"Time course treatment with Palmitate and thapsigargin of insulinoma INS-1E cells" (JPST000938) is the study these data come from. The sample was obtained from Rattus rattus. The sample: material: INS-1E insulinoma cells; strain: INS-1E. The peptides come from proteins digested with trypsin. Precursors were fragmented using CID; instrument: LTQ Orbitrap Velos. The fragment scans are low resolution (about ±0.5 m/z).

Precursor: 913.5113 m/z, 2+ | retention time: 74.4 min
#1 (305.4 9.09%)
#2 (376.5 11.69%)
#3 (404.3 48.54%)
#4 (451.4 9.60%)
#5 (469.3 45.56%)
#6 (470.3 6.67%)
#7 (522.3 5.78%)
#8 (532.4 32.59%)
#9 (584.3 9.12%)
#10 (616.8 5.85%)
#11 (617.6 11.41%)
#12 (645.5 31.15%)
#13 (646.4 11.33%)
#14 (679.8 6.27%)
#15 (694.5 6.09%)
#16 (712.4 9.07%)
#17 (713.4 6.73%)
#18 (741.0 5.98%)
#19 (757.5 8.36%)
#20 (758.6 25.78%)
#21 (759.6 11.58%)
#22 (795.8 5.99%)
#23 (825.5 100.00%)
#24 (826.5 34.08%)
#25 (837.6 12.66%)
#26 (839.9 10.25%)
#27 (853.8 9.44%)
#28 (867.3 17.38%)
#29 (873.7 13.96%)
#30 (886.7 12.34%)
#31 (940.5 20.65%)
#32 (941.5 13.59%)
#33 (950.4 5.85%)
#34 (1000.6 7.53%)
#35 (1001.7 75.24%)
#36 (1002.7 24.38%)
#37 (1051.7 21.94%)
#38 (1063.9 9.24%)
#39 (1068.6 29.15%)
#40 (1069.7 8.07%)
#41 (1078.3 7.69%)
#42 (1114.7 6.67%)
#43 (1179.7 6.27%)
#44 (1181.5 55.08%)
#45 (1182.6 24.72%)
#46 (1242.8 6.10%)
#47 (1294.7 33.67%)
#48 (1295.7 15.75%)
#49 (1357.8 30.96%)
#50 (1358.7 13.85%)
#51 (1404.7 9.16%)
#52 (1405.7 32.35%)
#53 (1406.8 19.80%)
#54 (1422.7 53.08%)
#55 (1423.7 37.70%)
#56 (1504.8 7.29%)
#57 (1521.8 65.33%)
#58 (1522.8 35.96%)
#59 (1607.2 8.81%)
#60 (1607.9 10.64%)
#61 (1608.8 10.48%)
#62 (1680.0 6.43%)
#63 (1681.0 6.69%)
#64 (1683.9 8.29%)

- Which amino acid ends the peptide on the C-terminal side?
  R = arginine.

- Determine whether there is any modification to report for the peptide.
  Yes, modified as follows: an iTRAQ 8-plex tag on the N-terminus.

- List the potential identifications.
  (itraq8)-VQLLQDLQDFFR
Probability correct: 99%
Not ruled out: -

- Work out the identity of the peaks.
  376.5 a1; 404.3 b1; 469.3 y3; 470.3 y3 isotope; 532.4 b2; 584.3 y4; 617.6 a3; 645.5 b3; 646.4 b3 isotope; 694.5 y5-H2O; 712.4 y5; 758.6 b4; 759.6 b4 isotope; 825.5 y6; 826.5 y6 isotope; 886.7 b5; 940.5 y7; 941.5 y7 isotope; 1001.7 b6; 1002.7 b6 isotope; 1068.6 y8; 1069.7 y8 isotope; 1114.7 b7; 1181.5 y9; 1182.6 y9 isotope; 1242.8 b8; 1294.7 y10; 1295.7 y10 isotope; 1357.8 b9; 1358.7 b9 isotope; 1404.7 y11-H2O; 1422.7 y11; 1423.7 y11 isotope; 1504.8 b10

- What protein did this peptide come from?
  SLIT-ROBO Rho GTPase-activating protein 2 (Srgap2, D4A208, Rattus norvegicus), residues 43 to 54; it is shared, with other genes numbering 1.

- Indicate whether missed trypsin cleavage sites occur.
  None were missed.

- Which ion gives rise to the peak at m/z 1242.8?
  Ion: b8. m/z: 1242.8. Corresponds to the first 8 residues (VQLLQDLQ), charge 1+.

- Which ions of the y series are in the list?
  y3, y4, y5, y6, y7, y8, y9, y10 and y11.